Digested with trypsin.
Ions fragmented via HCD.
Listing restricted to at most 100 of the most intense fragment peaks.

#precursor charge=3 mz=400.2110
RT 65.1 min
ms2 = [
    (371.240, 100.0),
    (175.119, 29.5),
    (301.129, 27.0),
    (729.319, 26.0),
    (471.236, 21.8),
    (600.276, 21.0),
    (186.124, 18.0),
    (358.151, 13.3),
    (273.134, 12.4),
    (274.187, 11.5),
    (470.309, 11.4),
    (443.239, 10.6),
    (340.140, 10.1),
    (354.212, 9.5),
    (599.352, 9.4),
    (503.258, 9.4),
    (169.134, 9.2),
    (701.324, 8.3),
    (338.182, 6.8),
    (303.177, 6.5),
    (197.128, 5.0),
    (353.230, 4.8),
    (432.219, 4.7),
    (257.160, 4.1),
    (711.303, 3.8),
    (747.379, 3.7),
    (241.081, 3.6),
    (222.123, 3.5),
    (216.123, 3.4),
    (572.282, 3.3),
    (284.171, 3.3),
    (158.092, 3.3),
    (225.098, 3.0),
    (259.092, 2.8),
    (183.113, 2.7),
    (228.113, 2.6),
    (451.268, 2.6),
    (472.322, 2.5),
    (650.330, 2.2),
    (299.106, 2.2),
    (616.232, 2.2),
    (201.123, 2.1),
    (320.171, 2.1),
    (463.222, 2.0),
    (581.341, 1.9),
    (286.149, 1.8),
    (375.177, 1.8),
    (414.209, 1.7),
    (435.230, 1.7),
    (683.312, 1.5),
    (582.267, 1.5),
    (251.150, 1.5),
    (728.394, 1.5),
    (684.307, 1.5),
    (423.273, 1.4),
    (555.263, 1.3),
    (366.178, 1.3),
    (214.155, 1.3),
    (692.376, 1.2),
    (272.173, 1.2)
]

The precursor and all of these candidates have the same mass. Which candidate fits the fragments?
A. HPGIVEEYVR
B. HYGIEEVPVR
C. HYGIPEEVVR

Candidate B.

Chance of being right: 0.99
Peak annotations: 175.119 is y1, 274.187 is y2, 371.240 is y3, 186.124 is y3^2+, 470.309 is y4, 599.352 is y5, 728.394 is y6, 301.129 is b2, 358.151 is b3, 471.236 is b4, 600.276 is b5, 729.319 is b6, 463.222 is b8^2+, 158.092 is y1-NH3, 257.160 is y2-NH3, 353.230 is y3-H2O, 354.212 is y3-NH3, 581.341 is y5-H2O, 340.140 is b3-H2O, 582.267 is b5-H2O, 711.303 is b6-H2O, 273.134 is a2, 443.239 is a4, 572.282 is a5, 701.324 is a6, 169.134 is VP-CO internal, 197.128 is VP internal, 241.081 is EE-H2O internal, 259.092 is EE internal